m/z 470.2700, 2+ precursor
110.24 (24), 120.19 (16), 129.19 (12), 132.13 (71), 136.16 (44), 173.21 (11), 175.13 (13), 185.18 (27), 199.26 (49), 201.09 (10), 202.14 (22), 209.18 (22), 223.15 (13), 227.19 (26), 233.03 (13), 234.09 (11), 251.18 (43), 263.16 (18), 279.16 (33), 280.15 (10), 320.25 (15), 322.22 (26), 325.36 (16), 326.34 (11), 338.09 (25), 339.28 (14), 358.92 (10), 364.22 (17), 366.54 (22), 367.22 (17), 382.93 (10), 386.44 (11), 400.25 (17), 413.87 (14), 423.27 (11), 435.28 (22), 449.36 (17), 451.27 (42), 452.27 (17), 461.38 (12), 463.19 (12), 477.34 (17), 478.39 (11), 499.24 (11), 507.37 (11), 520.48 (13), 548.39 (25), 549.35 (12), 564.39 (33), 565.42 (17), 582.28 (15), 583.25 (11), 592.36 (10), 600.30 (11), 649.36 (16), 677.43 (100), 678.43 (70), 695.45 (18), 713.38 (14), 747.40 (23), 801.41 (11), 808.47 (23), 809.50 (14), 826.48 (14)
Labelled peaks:
* 132.13 = y1 +L
* 263.16 = y2 +M
* 463.19 = y4 +AE
* 600.30 = y5 +H
* 713.38 = y6 +L
* 826.48 = y7 +L
* 413.87 = y7²⁺
* 227.19 = b2 +LL
* 477.34 = b4 +LH
* 548.39 = b5 +A
* 677.43 = b6 +E
* 808.47 = b7 +M
* 582.28 = y5-H2O
* 209.18 = b2-H2O
* 322.22 = b3-H2O
* 199.26 = a2
* 461.38 = precursor-H2O²⁺
* 110.24 = immonium H
* 809.50 = b7 isotope
Putative peptide: LLLHAEML, almost certain, 99%
Molecular formula: C43H74N10O11S
Theoretical neutral mass: 938.5259 Da
Share of listed intensity explained: 38%
Cleavages seen: 7 of 7
Measured neutral mass: 938.525 Da
Specificity: one end was not made by the enzyme
Stretches of unproven order: none

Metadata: Enzyme used for proteolysis: trypsin. Run on Orbitrap Fusion, fragmented with HCD. Fragment m/z values are accurate only to about 0.5.